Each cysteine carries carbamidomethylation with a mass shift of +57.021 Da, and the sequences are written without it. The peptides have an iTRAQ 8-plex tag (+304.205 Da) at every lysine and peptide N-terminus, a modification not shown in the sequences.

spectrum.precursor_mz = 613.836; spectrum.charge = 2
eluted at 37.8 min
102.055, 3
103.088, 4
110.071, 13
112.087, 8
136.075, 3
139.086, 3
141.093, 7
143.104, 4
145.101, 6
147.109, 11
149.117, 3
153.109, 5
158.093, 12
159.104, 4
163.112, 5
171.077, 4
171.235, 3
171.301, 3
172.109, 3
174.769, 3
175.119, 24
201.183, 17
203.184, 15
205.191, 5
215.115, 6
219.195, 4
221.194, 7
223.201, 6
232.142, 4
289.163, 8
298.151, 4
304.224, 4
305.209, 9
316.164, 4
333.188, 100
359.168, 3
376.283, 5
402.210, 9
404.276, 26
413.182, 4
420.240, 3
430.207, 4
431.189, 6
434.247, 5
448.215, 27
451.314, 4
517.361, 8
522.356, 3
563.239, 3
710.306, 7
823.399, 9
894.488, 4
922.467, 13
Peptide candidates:
1. VLFDN(deam)TGR | very strong
Modified residues: deamidation on N5 | Formula: C47[13C]7H87N14[15N]O17 | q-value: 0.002 | Measured neutral mass: 1225.657 Da
Assigned peaks: 112.087 is imm. R-NH3 | 158.093 is y1-NH3 | 175.119 is y1 | 215.115 is y2-NH3 | 232.142 is y2 | 316.164 is y3-NH3 | 333.188 is y3 | 376.283 is a1 | 404.276 is b1 | 430.207 is y4-H2O | 431.189 is y4-NH3 | 448.215 is y4 | 517.361 is b2 | 563.239 is y5 | 710.306 is y6 | 823.399 is y7 | 894.488 is b5

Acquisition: organism=Capra hircus. Recorded for this sample: strain: Anhui white goat; material: ovary; itraq mix: prepubertal and pubertal ovaries. For digestion, trypsin was used. The mass spectrometer used for acquisition was Q Exactive HF.